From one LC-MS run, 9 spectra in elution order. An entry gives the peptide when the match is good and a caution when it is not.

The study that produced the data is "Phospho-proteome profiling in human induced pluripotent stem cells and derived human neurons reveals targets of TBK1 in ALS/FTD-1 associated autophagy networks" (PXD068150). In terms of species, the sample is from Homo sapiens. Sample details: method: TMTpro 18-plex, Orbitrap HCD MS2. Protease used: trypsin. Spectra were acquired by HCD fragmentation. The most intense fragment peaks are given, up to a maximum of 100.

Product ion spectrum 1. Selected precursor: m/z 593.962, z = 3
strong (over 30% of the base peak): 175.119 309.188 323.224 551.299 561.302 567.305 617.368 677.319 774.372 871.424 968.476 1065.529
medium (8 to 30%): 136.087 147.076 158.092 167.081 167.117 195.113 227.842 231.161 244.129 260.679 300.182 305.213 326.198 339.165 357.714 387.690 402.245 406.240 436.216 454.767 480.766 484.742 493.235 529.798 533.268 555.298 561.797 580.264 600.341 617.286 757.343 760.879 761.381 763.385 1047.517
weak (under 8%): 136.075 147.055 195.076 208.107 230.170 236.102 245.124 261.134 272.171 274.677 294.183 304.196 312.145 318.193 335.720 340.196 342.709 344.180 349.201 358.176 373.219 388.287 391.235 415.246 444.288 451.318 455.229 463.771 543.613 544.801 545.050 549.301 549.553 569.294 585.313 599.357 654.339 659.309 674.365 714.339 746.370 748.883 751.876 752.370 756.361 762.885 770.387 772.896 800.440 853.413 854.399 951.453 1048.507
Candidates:
1) [TMTpro]-RSS[Phospho]PPPPPSGSSSR (0.95)
Modified residues: a TMTpro tag on the N-terminus and phosphorylation on S3; Protein: Zinc finger protein 318 (ZNF318, Q5VUA4); Taxon: Homo sapiens
Fragment annotation:
| m/z | ion |
|---|---|
| 561.30 | parent-H3PO4+++ |
| 871.42 | y9+ |
| 1065.53 | y11+ |
| 617.37 | b3-H3PO4+ |
| 774.37 | y8+ |
| 309.19 | b3-H3PO4++ |
| 677.32 | y7+ |
| 968.48 | y10+ |
| 175.12 | y1+ |
| 533.27 | y11++ |
| 436.22 | y4+ |
| 387.69 | y8++ |
| 484.74 | y10++ |
| 357.71 | b4-H3PO4++ |
| 406.24 | b5-H3PO4++ |
| 195.11 | int PP |
| 231.16 | b1++ |
| 757.34 | y8-NH3+ |
| 167.12 | int PP-CO |
| 158.09 | y1-NH3+ |
| 454.77 | b6-H3PO4++ |
| 580.26 | y6+ |
| 305.21 | tag ion |
| 339.17 | y7++ |
| 1047.52 | y11-H2O+ |
| 493.24 | y5+ |
| 358.18 | b3++ |
| 854.40 | y9-NH3+ |
| 756.36 | y8-H2O+ |
| 245.12 | y2-NH3+ |
| 659.31 | y7-H2O+ |
| 951.45 | y10-NH3+ |
| 455.23 | b5++ |
| 274.68 | b2++ |
| 853.41 | y9-H2O+ |
| 1048.51 | y11-NH3+ |

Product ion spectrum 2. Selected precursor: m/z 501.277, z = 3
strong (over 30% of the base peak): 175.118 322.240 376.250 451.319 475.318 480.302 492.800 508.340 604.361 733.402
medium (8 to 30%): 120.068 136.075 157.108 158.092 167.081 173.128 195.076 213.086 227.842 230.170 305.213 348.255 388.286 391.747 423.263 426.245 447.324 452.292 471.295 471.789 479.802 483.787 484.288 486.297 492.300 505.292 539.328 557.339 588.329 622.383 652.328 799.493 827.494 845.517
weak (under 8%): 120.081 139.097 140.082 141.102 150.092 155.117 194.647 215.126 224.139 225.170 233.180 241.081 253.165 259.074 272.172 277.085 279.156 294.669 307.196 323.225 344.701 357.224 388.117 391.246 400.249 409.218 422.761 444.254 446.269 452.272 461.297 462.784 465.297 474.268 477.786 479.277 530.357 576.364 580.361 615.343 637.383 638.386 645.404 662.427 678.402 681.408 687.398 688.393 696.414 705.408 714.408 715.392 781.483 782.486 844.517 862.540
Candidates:
1) [TMTpro]-AVEEM[Oxidation]NGK[TMTpro] (0.99)
Modified residues: a TMTpro tag on the N-terminus, oxidation on M5 and a TMTpro tag on K8; Protein: Polyadenylate-binding protein 4 (PABPC4, Q13310); Taxon: Homo sapiens
Fragment annotation:
| m/z | ion |
|---|---|
| 376.25 | b1+ |
| 475.32 | b2+ |
| 604.36 | b3+ |
| 733.40 | b4+ |
| 508.34 | y2+ |
| 451.32 | y1+ |
| 305.21 | tag ion |
| 622.38 | y3+ |
| 348.26 | a1+ |
| 447.32 | a2+ |
| 705.41 | a4+ |
| 576.36 | a3+ |
| 715.39 | b4-H2O+ |

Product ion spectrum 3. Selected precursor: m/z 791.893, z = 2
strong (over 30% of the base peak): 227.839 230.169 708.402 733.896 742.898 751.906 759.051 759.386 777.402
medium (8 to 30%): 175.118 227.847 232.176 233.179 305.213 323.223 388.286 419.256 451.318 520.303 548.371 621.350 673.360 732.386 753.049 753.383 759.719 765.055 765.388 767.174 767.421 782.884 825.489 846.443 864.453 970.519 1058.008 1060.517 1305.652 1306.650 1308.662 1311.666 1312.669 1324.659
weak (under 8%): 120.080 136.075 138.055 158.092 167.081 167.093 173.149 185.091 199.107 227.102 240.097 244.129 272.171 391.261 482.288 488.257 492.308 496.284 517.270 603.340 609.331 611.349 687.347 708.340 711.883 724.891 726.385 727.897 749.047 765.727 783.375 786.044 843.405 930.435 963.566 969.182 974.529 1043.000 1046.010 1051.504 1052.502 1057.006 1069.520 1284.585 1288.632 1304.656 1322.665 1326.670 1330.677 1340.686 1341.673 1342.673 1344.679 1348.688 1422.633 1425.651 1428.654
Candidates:
1) [TMTpro]-NTTSS[Phospho]PC[Carbamidomethyl]K[TMTpro] (0.80)
2) [TMTpro]-NTTS[Phospho]SPC[Carbamidomethyl]K[TMTpro] (0.15)
Same sequence; the site is what is uncertain.
Protein: Retinoic acid-induced protein 1 (RAI1, Q7Z5J4); Taxon: Homo sapiens
Fragment annotation for the leading candidate:
| m/z | ion |
|---|---|
| 742.90 | parent-H3PO4++ |
| 708.40 | y3+ |
| 777.40 | b5-H3PO4+ |
| 305.21 | tag ion |
| 451.32 | y1+ |
| 419.26 | b1+ |
| 621.35 | b3+ |
| 520.30 | b2+ |
| 782.88 | parent-H2O++ |
| 864.45 | y5-H3PO4+ |
| 603.34 | b3-H2O+ |
| 391.26 | a1+ |
| 492.31 | a2+ |
| 611.35 | y2+ |
| 783.38 | parent-NH3++ |

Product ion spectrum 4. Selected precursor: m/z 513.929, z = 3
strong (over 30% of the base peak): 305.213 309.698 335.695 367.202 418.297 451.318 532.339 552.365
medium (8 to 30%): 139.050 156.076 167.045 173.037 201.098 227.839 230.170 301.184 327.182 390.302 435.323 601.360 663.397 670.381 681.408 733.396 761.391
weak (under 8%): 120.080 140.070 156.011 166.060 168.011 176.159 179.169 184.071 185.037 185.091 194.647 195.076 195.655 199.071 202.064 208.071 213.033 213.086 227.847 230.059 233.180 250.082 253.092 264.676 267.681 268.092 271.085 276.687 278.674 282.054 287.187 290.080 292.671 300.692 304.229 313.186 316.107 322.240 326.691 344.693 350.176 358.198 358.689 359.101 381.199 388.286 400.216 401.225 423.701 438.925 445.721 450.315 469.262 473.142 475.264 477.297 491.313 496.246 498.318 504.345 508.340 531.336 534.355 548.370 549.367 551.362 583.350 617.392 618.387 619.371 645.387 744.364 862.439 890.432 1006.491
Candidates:
1) [TMTpro]-LNS[Phospho]C[Carbamidomethyl]ETK[TMTpro] (0.99)
Modified residues: a TMTpro tag on the N-terminus, phosphorylation on S3, carbamidomethylation on C4 and a TMTpro tag on K7; Protein: Calmodulin-regulated spectrin-associated protein 1 (CAMSAP1, Q5T5Y3); Taxon: Homo sapiens
Fragment annotation:
| m/z | ion |
|---|---|
| 552.37 | y2+ |
| 451.32 | y1+ |
| 418.30 | b1+ |
| 532.34 | b2+ |
| 305.21 | tag ion |
| 601.36 | b3-H3PO4+ |
| 390.30 | a1+ |
| 681.41 | y3+ |
| 663.40 | y3-H2O+ |
| 761.39 | b4-H3PO4+ |
| 890.43 | b5-H3PO4+ |
| 276.69 | y2++ |
| 534.36 | y2-H2O+ |
| 267.68 | y2-H2O++ |
| 290.08 | int C[Carbamidomethyl]E |
| 504.35 | a2+ |

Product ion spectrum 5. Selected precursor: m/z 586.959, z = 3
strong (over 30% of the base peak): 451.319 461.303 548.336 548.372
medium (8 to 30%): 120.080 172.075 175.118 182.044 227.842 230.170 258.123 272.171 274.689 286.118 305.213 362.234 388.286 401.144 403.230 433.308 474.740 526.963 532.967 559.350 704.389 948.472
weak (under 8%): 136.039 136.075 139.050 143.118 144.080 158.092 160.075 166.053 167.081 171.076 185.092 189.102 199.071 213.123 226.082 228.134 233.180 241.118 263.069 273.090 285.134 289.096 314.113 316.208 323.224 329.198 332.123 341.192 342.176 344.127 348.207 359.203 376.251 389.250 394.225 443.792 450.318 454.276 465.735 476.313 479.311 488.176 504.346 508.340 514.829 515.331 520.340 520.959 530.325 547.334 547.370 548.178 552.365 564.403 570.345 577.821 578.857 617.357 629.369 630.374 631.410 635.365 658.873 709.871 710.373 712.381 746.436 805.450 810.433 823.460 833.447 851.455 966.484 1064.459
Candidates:
1) [TMTpro]-GVSSS[Phospho]FDM[Oxidation]PK[TMTpro] (0.95)
Modified residues: a TMTpro tag on the N-terminus, phosphorylation on S5, oxidation on M8 and a TMTpro tag on K10; Protein: FYVE, RhoGEF and PH domain-containing protein 6 (FGD6, Q6ZV73); Taxon: Homo sapiens
Fragment annotation:
| m/z | ion |
|---|---|
| 548.37 | y2+ |
| 548.34 | b3+ |
| 451.32 | y1+ |
| 461.30 | b2+ |
| 274.69 | y2++ |
| 305.21 | tag ion |
| 120.08 | F immonium |
| 362.23 | b1+ |
| 433.31 | a2+ |
| 704.39 | b5-H3PO4+ |
| 520.34 | a3+ |
| 316.21 | y3-CH4SO++ |
| 530.33 | b3-H2O+ |
| 966.48 | b7-H3PO4+ |
| 263.07 | int DM[Oxidation] |
| 348.21 | y3++ |
| 617.36 | b4-H2O+ |
| 851.46 | b6-H3PO4+ |
| 810.43 | y4+ |
| 631.41 | y3-CH4SO+ |
| 635.37 | b4+ |
| 1064.46 | b7+ |
| 746.44 | y4-CH4SO+ |

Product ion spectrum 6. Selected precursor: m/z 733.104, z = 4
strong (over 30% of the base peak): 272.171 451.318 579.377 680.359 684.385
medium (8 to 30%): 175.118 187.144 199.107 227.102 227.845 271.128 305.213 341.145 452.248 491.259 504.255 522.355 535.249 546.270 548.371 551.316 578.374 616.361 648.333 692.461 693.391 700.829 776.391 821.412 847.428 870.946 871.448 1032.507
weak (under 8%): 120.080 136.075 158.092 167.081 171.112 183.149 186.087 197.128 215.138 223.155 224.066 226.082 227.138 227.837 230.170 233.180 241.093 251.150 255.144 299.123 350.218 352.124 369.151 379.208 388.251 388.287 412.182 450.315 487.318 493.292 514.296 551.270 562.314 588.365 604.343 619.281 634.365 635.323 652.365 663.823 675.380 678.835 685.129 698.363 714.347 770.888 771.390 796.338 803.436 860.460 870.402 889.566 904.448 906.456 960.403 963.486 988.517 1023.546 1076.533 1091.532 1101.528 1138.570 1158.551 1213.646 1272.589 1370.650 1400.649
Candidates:
1) [TMTpro]-M[Oxidation]VEPENAVTITPLRPEDDYS[Phospho]PR (0.99)
Modified residues: a TMTpro tag on the N-terminus, oxidation on M1 and phosphorylation on S20; Protein: Protein scribble homolog (SCRIB, Q14160); Taxon: Homo sapiens
Fragment annotation:
| m/z | ion |
|---|---|
| 680.36 | b3+ |
| 272.17 | y2+ |
| 821.41 | y14-H3PO4++ |
| 452.25 | b1+ |
| 504.26 | y4-H3PO4+ |
| 616.36 | b3-CH4SO+ |
| 175.12 | y1+ |
| 551.32 | b2+ |
| 341.15 | int PEN |
| 871.45 | y15-H3PO4++ 13C |
| 305.21 | tag ion |
| 870.95 | y15-H3PO4++ |
| 906.46 | b5+ |
| 771.39 | y13-H3PO4++ 13C |
| 714.35 | y12-H3PO4++ |
| 963.49 | y17-H3PO4++ |
| 663.82 | y11-H3PO4++ |
| 619.28 | y5-H3PO4+ |
| 770.89 | y13-H3PO4++ |
| 960.40 | y8-H3PO4+ |
| 412.18 | int PENA |
| 487.32 | b2-CH4SO+ |
| 870.40 | y14++ |
| 1076.53 | y19-H3PO4++ |
| 158.09 | y1-NH3+ |
| 136.08 | Y immonium |
| 652.37 | a3+ |
| 1091.53 | b7+ |
| 255.14 | y2-NH3+ |

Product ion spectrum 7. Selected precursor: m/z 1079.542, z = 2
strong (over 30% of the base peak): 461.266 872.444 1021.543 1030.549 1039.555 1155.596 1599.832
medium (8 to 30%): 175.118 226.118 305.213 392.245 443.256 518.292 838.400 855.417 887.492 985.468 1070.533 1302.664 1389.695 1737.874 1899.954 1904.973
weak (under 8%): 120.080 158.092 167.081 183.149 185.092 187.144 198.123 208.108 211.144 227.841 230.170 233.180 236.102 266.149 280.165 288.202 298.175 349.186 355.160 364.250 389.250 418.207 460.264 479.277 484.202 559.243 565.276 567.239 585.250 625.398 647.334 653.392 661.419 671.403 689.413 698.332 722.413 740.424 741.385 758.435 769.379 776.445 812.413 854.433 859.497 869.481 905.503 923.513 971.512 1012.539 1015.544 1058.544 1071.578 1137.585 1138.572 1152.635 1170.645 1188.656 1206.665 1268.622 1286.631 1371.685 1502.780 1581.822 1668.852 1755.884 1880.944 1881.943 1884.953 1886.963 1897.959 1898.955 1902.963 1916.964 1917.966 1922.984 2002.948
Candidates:
1) [TMTpro]-SS[Phospho]PLSFPSVPQEETLR (0.99)
Modified residues: a TMTpro tag on the N-terminus and phosphorylation on S2; Protein: Zinc finger protein 777 (ZNF777, Q9ULD5); Taxon: Homo sapiens
Fragment annotation:
| m/z | ion |
|---|---|
| 1030.55 | parent-H3PO4++ |
| 1599.83 | y14+ |
| 1155.60 | y10+ |
| 461.27 | b2-H3PO4+ |
| 872.44 | y7+ |
| 1389.70 | y12+ |
| 1302.66 | y11+ |
| 175.12 | y1+ |
| 838.40 | b5-H2O+ |
| 226.12 | int PQ |
| 305.21 | tag ion |
| 392.25 | b1+ |
| 518.29 | y4+ |
| 1070.53 | parent-H2O++ |
| 855.42 | y7-NH3+ |
| 985.47 | b6-H2O+ |
| 355.16 | int PQE |
| 484.20 | int PQEE |
| 389.25 | y3+ |
| 769.38 | b4+ |
| 971.51 | y8+ |
| 1668.85 | y15-H3PO4+ |
| 1581.82 | y14-H2O+ |
| 1268.62 | b9-H2O+ |
| 905.50 | b6-H3PO4+ |
| 120.08 | F immonium |
| 167.08 | int PS-H2O |
| 741.39 | a4+ |
| 1058.54 | y9+ |
| 758.44 | b5-H3PO4+ |
| 1137.59 | y10-H2O+ |
| 559.24 | b2+ |
| 288.20 | y2+ |
| 1371.69 | y12-H2O+ |
| 185.09 | int PS |
| 671.40 | b4-H3PO4+ |
| 158.09 | y1-NH3+ |
| 1188.66 | b9-H3PO4+ |
| 280.17 | int PLS-H2O |
| 364.25 | a1+ |
| 1138.57 | y10-NH3+ |
| 1502.78 | y13+ |
| 585.25 | int PQEET |
| 647.33 | y5+ |
| 1286.63 | b9+ |
| 298.18 | int PLS |
| 183.15 | int PL-CO |
| 698.33 | int PQEETL |
| 198.12 | int PQ-CO |
| 854.43 | y7-H2O+ |
| 211.14 | int PL |

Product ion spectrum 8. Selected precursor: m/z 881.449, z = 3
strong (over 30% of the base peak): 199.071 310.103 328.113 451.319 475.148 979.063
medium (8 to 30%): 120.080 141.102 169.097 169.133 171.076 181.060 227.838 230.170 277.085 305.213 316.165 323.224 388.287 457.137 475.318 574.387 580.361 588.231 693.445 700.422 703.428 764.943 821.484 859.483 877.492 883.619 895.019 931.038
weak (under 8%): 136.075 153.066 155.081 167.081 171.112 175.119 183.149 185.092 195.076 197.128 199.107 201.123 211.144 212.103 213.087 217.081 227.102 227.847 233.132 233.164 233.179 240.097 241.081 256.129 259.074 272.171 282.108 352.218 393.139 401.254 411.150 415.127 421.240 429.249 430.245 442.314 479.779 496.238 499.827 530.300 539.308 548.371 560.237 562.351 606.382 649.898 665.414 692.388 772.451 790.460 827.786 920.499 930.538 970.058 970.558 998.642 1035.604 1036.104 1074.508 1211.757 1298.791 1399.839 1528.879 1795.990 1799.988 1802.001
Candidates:
1) [Acetyl]-SS[Phospho]EM[Oxidation]LPAFIETSNVDK[TMTpro]K[TMTpro] (0.75)
2) [Acetyl]-S[Phospho]SEM[Oxidation]LPAFIETSNVDK[TMTpro]K[TMTpro] (0.20)
Same sequence; the site is what is uncertain.
Protein: tRNA methyltransferase 10 homolog A (TRMT10A, Q8TBZ6); Taxon: Homo sapiens
Fragment annotation for the leading candidate:
| m/z | ion |
|---|---|
| 475.15 | b4-H3PO4+ |
| 979.06 | y12++ |
| 328.11 | b3-H3PO4+ |
| 451.32 | y1+ |
| 199.07 | b2-H3PO4+ |
| 169.10 | int PA |
| 316.17 | int PAF |
| 764.94 | y8++ |
| 141.10 | int PA-CO |
| 120.08 | F immonium |
| 305.21 | tag ion |
| 821.48 | y9++ |
| 588.23 | b5-H3PO4+ |
| 700.42 | y7++ |
| 895.02 | y10++ |
| 277.09 | int EM[Oxidation] |
| 931.04 | y11++ 13C |
| 883.62 | y2+ |
| 442.31 | y2++ |
| 1399.84 | y7+ |
| 1298.79 | y6+ |
| 930.54 | y11++ |
| 183.15 | int LP-CO |
| 499.83 | y3++ |
| 649.90 | y6++ |
| 998.64 | y3+ |
| 1036.10 | y13++ 13C |
| 429.25 | int LPAF |
| 1528.88 | y8+ |
| 970.56 | y12-NH3++ |
| 1211.76 | y5+ |
| 259.07 | int EM[Oxidation]-H2O |
| 211.14 | int LP |
| 606.38 | y5++ |
| 970.06 | y12-H2O++ |
| 1035.60 | y13++ |

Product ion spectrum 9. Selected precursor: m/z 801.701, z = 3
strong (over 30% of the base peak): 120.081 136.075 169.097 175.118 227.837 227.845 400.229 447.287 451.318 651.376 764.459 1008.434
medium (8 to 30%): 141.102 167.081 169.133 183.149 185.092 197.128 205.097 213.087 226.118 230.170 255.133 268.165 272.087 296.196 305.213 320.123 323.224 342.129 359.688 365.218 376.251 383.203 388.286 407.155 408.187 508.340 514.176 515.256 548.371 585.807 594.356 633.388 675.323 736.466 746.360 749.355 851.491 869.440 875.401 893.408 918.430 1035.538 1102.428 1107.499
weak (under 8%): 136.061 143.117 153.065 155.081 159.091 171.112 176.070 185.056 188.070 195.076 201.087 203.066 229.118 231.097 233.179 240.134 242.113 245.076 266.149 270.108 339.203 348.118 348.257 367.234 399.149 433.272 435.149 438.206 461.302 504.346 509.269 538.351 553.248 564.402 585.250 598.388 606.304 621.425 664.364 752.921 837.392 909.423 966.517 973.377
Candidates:
1) [TMTpro]-AAFGISDS[Phospho]YVDGSSFDPQR (0.90)
2) [TMTpro]-AAFGISDSY[Phospho]VDGSSFDPQR (0.10)
Same sequence; the site is what is uncertain.
Modified residues: a TMTpro tag on the N-terminus and phosphorylation on S8; Protein: Serine/arginine repetitive matrix protein 2 (SRRM2, Q9UQ35); Taxon: Homo sapiens
Fragment annotation for the leading candidate:
| m/z | ion |
|---|---|
| 400.23 | y3+ |
| 651.38 | b4+ |
| 136.08 | Y immonium |
| 1008.43 | y9+ |
| 764.46 | b5+ |
| 120.08 | F immonium |
| 447.29 | b2+ |
| 175.12 | y1+ |
| 1035.54 | b8-H3PO4+ |
| 893.41 | y8+ |
| 305.21 | tag ion |
| 594.36 | b3+ |
| 376.25 | b1+ |
| 383.20 | y3-NH3+ |
| 1107.50 | y10+ |
| 851.49 | b6+ |
| 213.09 | int DP |
| 226.12 | int PQ |
| 749.36 | y6+ |
| 736.47 | a5+ |
| 185.09 | int DP-CO |
| 205.10 | int FG |
| 515.26 | y4+ |
| 875.40 | y8-H2O+ |
| 348.26 | a1+ |
| 438.21 | y8-H2O++ |
| 966.52 | b7+ |
| 185.06 | int SD-H2O |
| 171.11 | int GI |
| 143.12 | int GI-CO |
| 203.07 | int SD |